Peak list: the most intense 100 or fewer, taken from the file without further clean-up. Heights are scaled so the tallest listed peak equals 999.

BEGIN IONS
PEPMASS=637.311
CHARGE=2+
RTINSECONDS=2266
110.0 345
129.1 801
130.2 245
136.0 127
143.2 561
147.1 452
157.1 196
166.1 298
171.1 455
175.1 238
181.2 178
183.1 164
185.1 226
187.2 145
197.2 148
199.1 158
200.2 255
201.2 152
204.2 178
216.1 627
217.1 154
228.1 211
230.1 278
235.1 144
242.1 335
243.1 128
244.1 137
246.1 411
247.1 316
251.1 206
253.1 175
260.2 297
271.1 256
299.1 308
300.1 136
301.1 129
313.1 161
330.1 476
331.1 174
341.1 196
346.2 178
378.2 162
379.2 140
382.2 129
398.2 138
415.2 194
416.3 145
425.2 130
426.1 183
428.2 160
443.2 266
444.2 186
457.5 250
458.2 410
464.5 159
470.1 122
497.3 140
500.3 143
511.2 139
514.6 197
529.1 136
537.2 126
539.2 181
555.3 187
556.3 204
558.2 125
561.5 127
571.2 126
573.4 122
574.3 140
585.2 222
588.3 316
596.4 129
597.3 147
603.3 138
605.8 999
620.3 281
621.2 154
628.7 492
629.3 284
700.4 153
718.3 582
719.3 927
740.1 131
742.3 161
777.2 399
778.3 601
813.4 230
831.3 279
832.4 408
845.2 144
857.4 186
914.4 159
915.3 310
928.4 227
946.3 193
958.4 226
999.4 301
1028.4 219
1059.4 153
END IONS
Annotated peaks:
mz,ion
175.1,y1
346.2,y3
777.2,y7
914.4,y8
458.2,y8^2
497.3,b4
928.4,b8
157.1,y1-H2O
271.1,y2-H2O
628.7,prec-H2O^2
110.0,H immonium
Best candidate: VM(+15.99)LHGC(+57.02)TIGNR
Estimated confidence: very likely, 90%
Formula: C51H88N18O16S2
Theoretical neutral mass: 1272.6067 Da
Explained intensity: 12%
Bonds covered: 4 of 10
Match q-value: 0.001

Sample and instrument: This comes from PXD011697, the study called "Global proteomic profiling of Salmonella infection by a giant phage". The sample comes from Salmonella phage SPN3US. Experimental condition: material: cells; medium: M9CA medium with glucose. Digest: trypsin. MS instrument: Orbitrap Fusion Lumos. Expect fragment mass errors of up to 0.5 m/z.